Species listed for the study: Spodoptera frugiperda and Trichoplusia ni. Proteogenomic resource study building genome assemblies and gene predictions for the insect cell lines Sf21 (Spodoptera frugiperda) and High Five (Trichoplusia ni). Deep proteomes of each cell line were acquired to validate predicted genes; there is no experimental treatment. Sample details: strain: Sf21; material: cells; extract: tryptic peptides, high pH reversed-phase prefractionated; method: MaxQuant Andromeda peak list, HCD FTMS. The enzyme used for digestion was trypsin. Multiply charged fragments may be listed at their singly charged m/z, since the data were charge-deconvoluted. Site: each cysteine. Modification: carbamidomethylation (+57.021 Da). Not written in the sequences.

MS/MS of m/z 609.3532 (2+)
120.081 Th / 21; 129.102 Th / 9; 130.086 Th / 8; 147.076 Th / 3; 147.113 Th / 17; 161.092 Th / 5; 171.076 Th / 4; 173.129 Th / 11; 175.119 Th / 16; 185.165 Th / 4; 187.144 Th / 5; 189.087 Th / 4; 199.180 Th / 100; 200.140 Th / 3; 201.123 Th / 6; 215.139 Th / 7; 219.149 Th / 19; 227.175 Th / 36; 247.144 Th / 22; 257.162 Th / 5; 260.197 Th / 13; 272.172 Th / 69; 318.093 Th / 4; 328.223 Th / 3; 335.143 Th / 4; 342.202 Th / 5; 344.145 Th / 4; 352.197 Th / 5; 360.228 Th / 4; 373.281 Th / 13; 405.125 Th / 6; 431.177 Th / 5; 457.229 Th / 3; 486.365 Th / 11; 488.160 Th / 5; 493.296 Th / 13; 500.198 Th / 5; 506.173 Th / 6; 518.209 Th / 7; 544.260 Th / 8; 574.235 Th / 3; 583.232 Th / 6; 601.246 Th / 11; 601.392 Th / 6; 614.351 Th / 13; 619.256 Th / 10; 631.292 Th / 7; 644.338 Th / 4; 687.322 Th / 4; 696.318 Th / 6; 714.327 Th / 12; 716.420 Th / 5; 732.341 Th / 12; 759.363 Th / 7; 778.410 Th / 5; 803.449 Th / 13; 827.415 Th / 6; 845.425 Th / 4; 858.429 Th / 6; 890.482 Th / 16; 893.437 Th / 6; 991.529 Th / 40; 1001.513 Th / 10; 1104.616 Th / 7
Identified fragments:
129.10: y1-H2O
130.09: y1-NH3
147.11: y1
161.09: int TS-CO
171.08: int TS-H2O
187.14: int LT-CO
189.09: int TS
199.18: a2
215.14: int LT
227.18: b2
260.20: y2
318.09: int SDD
328.22: b3
342.20: int DLL
344.15: int DDL
373.28: y3
405.13: int SSDD
431.18: int SDDL
457.23: int DDLL
486.37: y4
601.39: y5
714.33: b7-H2O
716.42: y6
732.34: b7
803.45: y7
827.42: b8-H2O
845.43: b8
890.48: y8
991.53: y9
1104.62: y10
First choice: ILTSSDDLLIK (0.99)
Modified residues: none | Monoisotopic mass: 1216.6915 Da | Intensity explained: 53% | Cleavages seen: 10 of 10 | Observed mass: 1216.692 Da | Order not shown by the fragments: none